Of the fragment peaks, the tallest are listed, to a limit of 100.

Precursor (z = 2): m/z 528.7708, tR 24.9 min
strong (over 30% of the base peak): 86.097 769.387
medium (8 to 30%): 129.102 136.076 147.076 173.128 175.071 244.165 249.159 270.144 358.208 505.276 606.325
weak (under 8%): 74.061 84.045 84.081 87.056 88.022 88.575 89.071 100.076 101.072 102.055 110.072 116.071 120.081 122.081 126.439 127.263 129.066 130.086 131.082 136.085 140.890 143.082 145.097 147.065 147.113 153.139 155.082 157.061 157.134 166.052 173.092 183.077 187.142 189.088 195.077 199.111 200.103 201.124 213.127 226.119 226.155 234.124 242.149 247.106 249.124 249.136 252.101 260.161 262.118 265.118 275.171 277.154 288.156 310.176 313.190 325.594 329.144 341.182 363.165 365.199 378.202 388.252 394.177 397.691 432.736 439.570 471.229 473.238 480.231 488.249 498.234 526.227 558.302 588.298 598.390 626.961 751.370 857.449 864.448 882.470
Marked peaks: 147.113 is y1+, 244.165 is y2+, 358.208 is y3+, 505.276 is y4+, 606.325 is y5+, 769.387 is y6+, 882.470 is y7+, 175.071 is b2+, 288.156 is b3+, 129.102 is y1-H2O+, 130.086 is y1-NH3+, 226.155 is y2-H2O+, 341.182 is y3-NH3+, 488.249 is y4-NH3+, 751.370 is y6-H2O+, 432.736 is y7-H2O++, 157.061 is b2-H2O+, 270.144 is b3-H2O+, 147.076 is a2+, 260.161 is a3+, 173.128 is int(SL-CO), 201.124 is int(SL), 234.124 is int(FN-CO), 247.106 is int(YT-H2O), 249.124 is int(TF), 249.159 is int(LY-CO), 262.118 is int(FN), 265.118 is int(YT), 277.154 is int(LY), 363.165 is int(TFN), 378.202 is int(LYT), 526.227 is int(YTFN), 74.061 is imm. T, 84.081 is imm. K-NH3, 86.097 is imm. L/I, 87.056 is imm. N, 120.081 is imm. F, 136.076 is imm. Y
Proposed peptide: SSLYTFNPK
Conf.: firm, 99%
Modifications: none; Chemical formula: C49H73N11O15; Explained intensity: 79%; Backbone bonds with an ion: 7 of 8; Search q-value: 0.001; Species: Homo sapiens

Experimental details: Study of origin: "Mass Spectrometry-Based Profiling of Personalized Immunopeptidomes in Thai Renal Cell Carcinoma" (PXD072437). Source organism: Homo sapiens. Sample conditions: material: kidney tumour tissue; clinical group: renal cell carcinoma; extract: HLA class I immunopeptides (W6/32 immunoprecipitation); fraction: 2. No enzymatic digestion preceded the measurement of these peptides. MS/MS acquired on Q Exactive HF.